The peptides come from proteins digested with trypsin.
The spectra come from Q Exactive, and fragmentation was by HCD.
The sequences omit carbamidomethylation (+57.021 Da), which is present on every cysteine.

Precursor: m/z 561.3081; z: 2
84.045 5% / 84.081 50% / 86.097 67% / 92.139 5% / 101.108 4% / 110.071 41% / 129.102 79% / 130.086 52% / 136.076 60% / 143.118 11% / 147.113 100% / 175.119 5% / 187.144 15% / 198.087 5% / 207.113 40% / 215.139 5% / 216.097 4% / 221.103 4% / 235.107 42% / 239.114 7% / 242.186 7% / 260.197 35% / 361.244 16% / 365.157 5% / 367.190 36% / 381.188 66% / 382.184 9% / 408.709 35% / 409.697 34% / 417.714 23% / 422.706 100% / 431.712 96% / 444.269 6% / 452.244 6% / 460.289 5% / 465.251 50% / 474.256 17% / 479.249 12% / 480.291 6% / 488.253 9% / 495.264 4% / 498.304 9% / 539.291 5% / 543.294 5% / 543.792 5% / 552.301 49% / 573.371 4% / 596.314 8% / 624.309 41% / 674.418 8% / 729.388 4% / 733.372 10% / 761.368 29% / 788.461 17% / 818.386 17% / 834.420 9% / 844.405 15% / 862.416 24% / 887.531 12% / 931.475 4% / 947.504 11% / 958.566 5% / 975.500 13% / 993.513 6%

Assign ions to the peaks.
a1 = 84.045; K-NH3 immonium = 84.081; L/I immonium = 86.097; K immonium = 101.108; H immonium = 110.071; y1-H2O = 129.102; y1-NH3 = 130.086; y1 = 147.113; internal TI-CO = 187.144; a2 = 198.087; internal TI = 215.139; internal HT-H2O = 221.103; internal HT = 239.114; y2-H2O = 242.186; y2 = 260.197; y3 = 361.244; b3-NH3 = 365.157; b6^2 = 381.188; b3 = 382.184; b7-H2O^2 = 422.706; b7^2 = 431.712; b8-H2O^2 = 479.249; y4-H2O = 480.291; b8^2 = 488.253; b4 = 495.264; y4 = 498.304; p-H2O^2 = 552.301; a5 = 596.314; b5 = 624.309; a6 = 733.372; b6 = 761.368; a7 = 834.420; b7-H2O = 844.405; b7 = 862.416; a8 = 947.504; b8 = 975.500

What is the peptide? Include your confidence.
(-17.03)-QNRLEHTIK
Posterior probability: 99%
Next best: none in contention

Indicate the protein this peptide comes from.
Flagellin (Cthe_2237, A3DHL0, Acetivibrio thermocellus), residues 208 to 216 (not unique: other genes encoding it, 4).

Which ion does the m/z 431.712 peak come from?
The peak at m/z 431.712 belongs to b7^2, i.e. the first 7 residues (QNRLEHT), charge 2+.

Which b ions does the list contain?
b3, b4, b5, b6, b7 and b8.

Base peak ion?
The signal at m/z 422.706 is annotated b7-H2O^2: the first 7 residues (QNRLEHT), charge 2+ after loss of water.